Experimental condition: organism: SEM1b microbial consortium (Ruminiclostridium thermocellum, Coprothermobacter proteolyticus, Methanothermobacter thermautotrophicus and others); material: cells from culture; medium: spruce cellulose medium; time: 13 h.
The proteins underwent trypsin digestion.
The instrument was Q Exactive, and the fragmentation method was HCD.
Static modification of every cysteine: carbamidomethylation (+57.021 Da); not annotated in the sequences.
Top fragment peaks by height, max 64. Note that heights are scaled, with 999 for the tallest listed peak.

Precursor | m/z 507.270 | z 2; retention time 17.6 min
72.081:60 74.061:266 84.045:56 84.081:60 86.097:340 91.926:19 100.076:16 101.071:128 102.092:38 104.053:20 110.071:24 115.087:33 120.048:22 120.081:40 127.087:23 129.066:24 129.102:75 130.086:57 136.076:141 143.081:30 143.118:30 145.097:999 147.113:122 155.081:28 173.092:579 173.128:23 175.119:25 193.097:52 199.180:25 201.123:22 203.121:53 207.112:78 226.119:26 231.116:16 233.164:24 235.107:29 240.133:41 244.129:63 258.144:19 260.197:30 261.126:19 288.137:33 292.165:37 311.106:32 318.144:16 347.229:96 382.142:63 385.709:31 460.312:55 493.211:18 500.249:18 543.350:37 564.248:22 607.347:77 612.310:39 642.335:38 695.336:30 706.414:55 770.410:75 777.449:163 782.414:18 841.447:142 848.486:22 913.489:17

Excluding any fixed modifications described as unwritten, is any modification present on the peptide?
Yes, list oxidation on M5.

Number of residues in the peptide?
It has 9 residues.

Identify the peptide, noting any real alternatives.
TAAYM[Oxidation]ISIK, near certain

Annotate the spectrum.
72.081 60 n/a
74.061 266 a1+
84.045 56 n/a
84.081 60 K-NH3 immonium
86.097 340 L/I immonium
91.926 19 n/a
100.076 16 n/a
101.071 128 n/a
102.092 38 n/a
104.053 20 M immonium
110.071 24 n/a
115.087 33 AA-CO internal
120.048 22 n/a
120.081 40 n/a
127.087 23 n/a
129.066 24 n/a
129.102 75 y1-H2O+
130.086 57 y1-NH3+
136.076 141 Y immonium
143.081 30 AA internal
143.118 30 n/a
145.097 999 a2+
147.113 122 y1+
155.081 28 b2-H2O+
173.092 579 b2+
173.128 23 IS-CO internal
175.119 25 n/a
193.097 52 n/a
199.180 25 n/a
201.123 22 IS internal
203.121 53 n/a
207.112 78 AY-CO internal
226.119 26 b3-H2O+
231.116 16 n/a
233.164 24 n/a
235.107 29 AY internal
240.133 41 n/a
244.129 63 b3+
258.144 19 n/a
260.197 30 y2+
261.126 19 M[Oxidation]I internal
288.137 33 n/a
292.165 37 n/a
311.106 32 YM[Oxidation] internal
318.144 16 n/a
347.229 96 y3+
382.142 63 AYM[Oxidation] internal
385.709 31 y6++
460.312 55 y4+
493.211 18 n/a
500.249 18 n/a
543.350 37 y5-CH4SO+
564.248 22 n/a
607.347 77 y5+
612.310 39 n/a
642.335 38 n/a
695.336 30 n/a
706.414 55 y6-CH4SO+
770.410 75 y6+
777.449 163 y7-CH4SO+
782.414 18 n/a
841.447 142 y7+
848.486 22 y8-CH4SO+
913.489 17 n/a

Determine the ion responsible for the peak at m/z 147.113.
What appears at m/z 147.113 is y1+, namely the last residue (K), charge 1+.

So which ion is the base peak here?
The m/z 145.097 peak is a2+, meaning the first 2 residues (TA), charge 1+, minus CO.

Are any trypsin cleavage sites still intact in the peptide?
It has none.

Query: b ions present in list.
b2 and b3.